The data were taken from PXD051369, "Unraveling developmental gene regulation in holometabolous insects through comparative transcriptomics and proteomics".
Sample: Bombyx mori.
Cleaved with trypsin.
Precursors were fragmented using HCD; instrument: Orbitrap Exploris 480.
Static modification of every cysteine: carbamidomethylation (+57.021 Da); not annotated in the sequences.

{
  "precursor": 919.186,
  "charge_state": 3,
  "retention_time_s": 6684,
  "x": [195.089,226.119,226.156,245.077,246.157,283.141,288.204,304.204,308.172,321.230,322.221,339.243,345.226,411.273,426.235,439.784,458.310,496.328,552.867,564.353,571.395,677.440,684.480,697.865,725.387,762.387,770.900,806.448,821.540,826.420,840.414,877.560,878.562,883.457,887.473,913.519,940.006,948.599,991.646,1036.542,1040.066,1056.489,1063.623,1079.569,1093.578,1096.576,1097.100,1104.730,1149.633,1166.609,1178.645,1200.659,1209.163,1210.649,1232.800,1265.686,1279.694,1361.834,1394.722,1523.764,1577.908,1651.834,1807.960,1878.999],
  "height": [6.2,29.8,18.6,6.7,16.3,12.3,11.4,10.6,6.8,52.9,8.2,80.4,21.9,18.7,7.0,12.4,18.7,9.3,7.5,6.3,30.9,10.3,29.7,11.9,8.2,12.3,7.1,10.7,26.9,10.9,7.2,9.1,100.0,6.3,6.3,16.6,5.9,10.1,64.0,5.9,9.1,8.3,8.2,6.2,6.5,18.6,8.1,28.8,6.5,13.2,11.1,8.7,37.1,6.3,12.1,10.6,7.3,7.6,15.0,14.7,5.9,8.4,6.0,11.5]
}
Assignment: KPIPQLSLADDTDEQLLGHLLIVAR, very high
Mods: none; Chemical formula: C123H207N33O38; Monoisotopic mass: 2754.5280 Da; Matched intensity: 85%; Cleavages seen: 20 of 24; Protein: Protein kinase c inhibitor (693069, Q5I2D2); Residues: 59-83; Species: Bombyx mori
Assignments:
- 246.16: y2
- 345.23: y3
- 458.31: y4
- 571.40: y5
- 684.48: y6
- 821.54: y7
- 411.27: y7²⁺
- 878.56: y8
- 439.78: y8²⁺
- 991.65: y9
- 496.33: y9²⁺
- 1104.73: y10
- 552.87: y10²⁺
- 1232.80: y11
- 1361.83: y12
- 1577.91: y14
- 1807.96: y16
- 1879.00: y17
- 940.01: y17²⁺
- 1040.07: y19²⁺
- 1209.16: y22²⁺
- 806.45: y22³⁺
- 226.16: b2
- 339.24: b3
- 564.35: b5
- 677.44: b6
- 877.56: b8
- 948.60: b9
- 1063.62: b10
- 1178.65: b11
- 1279.69: b12
- 1394.72: b13
- 697.87: b13²⁺
- 1523.76: b14
- 762.39: b14²⁺
- 1651.83: b15
- 826.42: b15²⁺
- 1036.54: b19²⁺
- 1149.63: b21²⁺
- 1200.66: y22-NH3²⁺
- 321.23: b3-H2O
- 913.52: precursor-NH3³⁺
- 195.09: internal GH
- 226.12: internal PQ
- 245.08: internal DE
- 308.17: internal LGH
- 426.24: internal PQLS